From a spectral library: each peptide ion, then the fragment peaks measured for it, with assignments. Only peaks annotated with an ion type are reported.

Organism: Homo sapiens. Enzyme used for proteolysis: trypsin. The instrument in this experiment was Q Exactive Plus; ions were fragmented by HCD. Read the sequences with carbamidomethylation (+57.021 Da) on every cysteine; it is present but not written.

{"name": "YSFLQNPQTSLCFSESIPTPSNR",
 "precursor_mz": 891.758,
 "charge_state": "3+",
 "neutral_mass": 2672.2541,
 "ms2": [[120.081,196,"Imm-F"],[133.043,34,"Imm-C(cam)"],[136.076,48,"Imm-Y"],[171.113,52,"int PT-CO"],[175.119,46,"y1"],[199.107,43,"int PT"],[226.118,36,"int PQ"],[235.107,26,"int SF"],[242.149,23,"int LQ"],[280.111,23,"int CF-CO"],[308.106,28,"int CF"],[327.167,26,"int PQT"],[336.177,68,"y6 2+"],[380.160,74,"b3-H2O"],[398.171,45,"b3"],[456.220,51,"y4-NH3"],[473.246,224,"y4"],[511.255,33,"b4"],[574.294,26,"y5"],[639.311,40,"b5"],[653.337,52,"y6-H2O"],[654.321,61,"y6-NH3"],[671.347,1000,"y6"],[735.349,21,"b6-H2O"],[736.322,34,"b6-NH3"],[753.355,62,"b6"],[784.431,50,"y7"],[871.462,102,"y8"],[1000.500,30,"y9"],[1087.537,60,"y10"],[1234.601,26,"y11"],[1394.645,24,"y12"]]}
Probability: 0.99

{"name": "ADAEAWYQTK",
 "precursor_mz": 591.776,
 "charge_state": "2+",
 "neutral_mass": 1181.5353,
 "ms2": [[102.055,376,"Imm-E"],[129.102,716,"y1-H2O"],[130.086,442,"y1-NH3"],[136.076,793,"Imm-Y"],[147.113,754,"y1"],[159.077,609,"a2"],[187.072,1000,"b2"],[248.160,415,"y2"],[258.109,367,"b3"],[359.194,254,"y3-NH3"],[376.218,234,"y3"],[387.151,234,"b4"],[539.282,694,"y4"],[725.361,671,"y5"],[796.399,862,"y6"],[925.440,311,"y7"],[996.478,244,"y8"]]}
Probability: 0.99

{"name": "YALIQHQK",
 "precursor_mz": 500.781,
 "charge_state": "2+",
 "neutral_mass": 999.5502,
 "ms2": [[101.071,108,"Imm-Q"],[110.072,399,"Imm-H"],[129.102,329,"y1-H2O"],[130.086,218,"y1-NH3"],[136.076,1000,"Imm-Y"],[147.113,270,"y1"],[207.113,629,"a2"],[235.107,497,"b2"],[258.144,102,"y2-NH3"],[266.125,147,"int QH"],[412.231,232,"y3"],[523.265,137,"y4-NH3"],[540.290,157,"y4"],[653.373,277,"y5"],[766.455,322,"y6"],[837.487,138,"y7"]]}
Probability: 0.99

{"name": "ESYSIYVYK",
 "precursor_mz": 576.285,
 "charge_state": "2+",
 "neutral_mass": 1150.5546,
 "ms2": [[102.055,86,"a1"],[129.102,162,"y1-H2O"],[130.086,86,"y1-NH3"],[136.076,1000,"Imm-Y"],[147.113,165,"y1"],[173.128,116,"int SI-CO"],[189.087,68,"a2"],[199.071,82,"b2-H2O"],[201.123,70,"int SI"],[217.082,52,"b2"],[223.107,107,"int SY-CO"],[233.092,60,"int SY-H2O"],[235.144,66,"int YV-CO"],[251.103,42,"int SY"],[263.139,72,"int YV"],[277.154,43,"int IY"],[292.164,35,"y2-H2O"],[310.176,346,"y2"],[346.176,37,"int YSI-H2O"],[362.134,38,"b3-H2O"],[364.186,101,"int YSI"],[409.244,114,"y3"],[449.166,63,"b4-H2O"],[463.256,43,"int SIYV"],[572.308,229,"y4"],[685.392,86,"y5"],[772.422,211,"y6"],[935.482,62,"y7"]]}
Probability: 0.99

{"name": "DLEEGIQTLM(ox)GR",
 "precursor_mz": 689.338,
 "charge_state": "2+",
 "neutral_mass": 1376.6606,
 "ms2": [[102.055,83,"Imm-E"],[175.118,53,"y1"],[201.123,1000,"a2"],[229.118,513,"b2"],[232.140,153,"y2"],[241.082,119,"int EE-H2O"],[243.134,43,"int LE"],[259.092,133,"int EE"],[298.103,46,"int EEG-H2O"],[315.175,44,"y3-CH4SO"],[316.114,107,"int EEG"],[358.160,158,"b3"],[379.175,102,"y3"],[428.261,52,"y4-CH4SO"],[492.260,98,"y4"],[526.212,36,"b5-H2O"],[529.309,113,"y5-CH4SO"],[544.225,119,"b5"],[593.307,248,"y5"],[657.370,255,"y6-CH4SO"],[703.356,48,"y6-H2O"],[704.338,78,"y6-NH3"],[721.365,409,"y6"],[770.453,86,"y7-CH4SO"],[827.472,299,"y8-CH4SO"],[834.451,79,"y7"],[891.470,305,"y8"],[956.515,222,"y9-CH4SO"],[1020.513,194,"y9"],[1085.561,89,"y10-CH4SO"],[1149.560,68,"y10"]]}
Probability: 0.99